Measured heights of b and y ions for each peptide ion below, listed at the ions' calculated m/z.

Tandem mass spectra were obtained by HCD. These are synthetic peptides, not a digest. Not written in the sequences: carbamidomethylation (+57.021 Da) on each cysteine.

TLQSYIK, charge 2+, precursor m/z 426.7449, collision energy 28
147.113,16 y1
215.139,29 b2
260.197,7 y2
343.198,2 b3
376.221,8 y6++
423.260,4 y3
510.292,28 y4
638.351,100 y5
751.435,14 y6

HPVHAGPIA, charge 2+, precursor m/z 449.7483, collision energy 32
203.139,3 y2
235.119,14 b2
236.127,11 b4++
271.645,10 b5++
300.156,91 b6++
300.192,14 y3
334.187,17 b3
348.682,52 b7++
357.213,4 y4
381.219,2 y8++
405.224,23 b8++
428.250,2 y5
471.246,19 b4
542.283,9 b5
565.309,10 y6
599.305,100 b6
664.378,3 y7
761.430,33 y8
809.442,1 b8

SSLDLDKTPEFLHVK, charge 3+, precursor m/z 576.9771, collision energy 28
147.113,5 y1
175.071,31 b2
246.181,7 y2
248.666,1 y4++
288.155,3 b3
322.200,3 y5++
380.198,1 b7++
383.240,9 y3
403.182,12 b4
430.722,1 b8++
435.248,35 y7++
485.771,4 y8++
496.324,6 y4
516.266,3 b5
549.819,9 y9++
607.332,17 y10++
631.293,3 b6
643.393,16 y5
663.874,34 y11++
721.388,100 y12++
742.375,2 b13++
759.388,3 b7
772.435,7 y6
777.930,61 y13++
821.446,13 y14++
860.436,12 b8
869.488,51 y7
970.536,16 y8
1086.531,2 b10
1098.631,2 y9
1213.658,2 y10
1233.600,1 b11
1346.684,1 b12

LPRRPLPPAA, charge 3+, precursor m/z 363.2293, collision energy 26
211.144,1 b2
258.145,1 y3
310.703,1 b5++
367.245,100 b3
415.772,16 b7++
464.298,9 b8++
468.282,1 y5
487.798,1 y9++
499.817,39 b9++

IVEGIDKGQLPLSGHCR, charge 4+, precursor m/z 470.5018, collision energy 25
175.119,2 y1
213.160,14 b2
265.119,1 y4++
308.635,3 y5++
335.150,1 y2
342.202,1 b3
413.703,19 y7++
418.224,2 y11+++
456.566,2 y12+++
470.245,100 y8++
512.308,2 b5
513.268,15 y14+++
556.283,42 y15+++
589.305,21 y16+++
616.262,13 y5
626.833,3 y11++
627.335,3 b6
684.346,5 y12++
729.346,4 y6
769.399,5 y14++
826.399,10 y7
833.920,2 y15++
940.510,1 b9

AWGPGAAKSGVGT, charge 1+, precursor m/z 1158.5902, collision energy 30
540.257,57 b6
548.304,68 y6
611.294,44 b7
619.341,49 y7
690.378,13 y8
739.389,24 b8
826.421,58 b9
844.452,62 y10
883.442,51 b10
901.474,100 y11
982.510,89 b11
1039.532,21 b12

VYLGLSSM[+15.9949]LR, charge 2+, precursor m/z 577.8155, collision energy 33
175.119,8 y1
263.139,90 b2
288.203,2 y2
361.697,4 y6++
376.223,4 b3
433.245,6 b4
435.238,3 y3
446.750,4 y8++
522.270,14 y4
528.281,2 y9++
609.302,52 y5
722.387,18 y6
779.408,100 y7
892.492,73 y8
1055.555,7 y9

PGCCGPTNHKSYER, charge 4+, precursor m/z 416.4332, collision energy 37
155.081,22 b2
175.119,48 y1
304.162,9 y2
315.112,37 b3
341.680,4 y5++
377.856,3 y9+++
410.209,29 y6++
450.207,12 y11+++
467.225,24 y3
467.230,24 y7++
475.143,7 b4
517.754,11 y8++
532.164,8 b5
554.257,100 y4
566.281,11 y9++
594.791,6 y10++
682.352,67 y5
819.411,22 y6
933.454,9 y7
1034.501,6 y8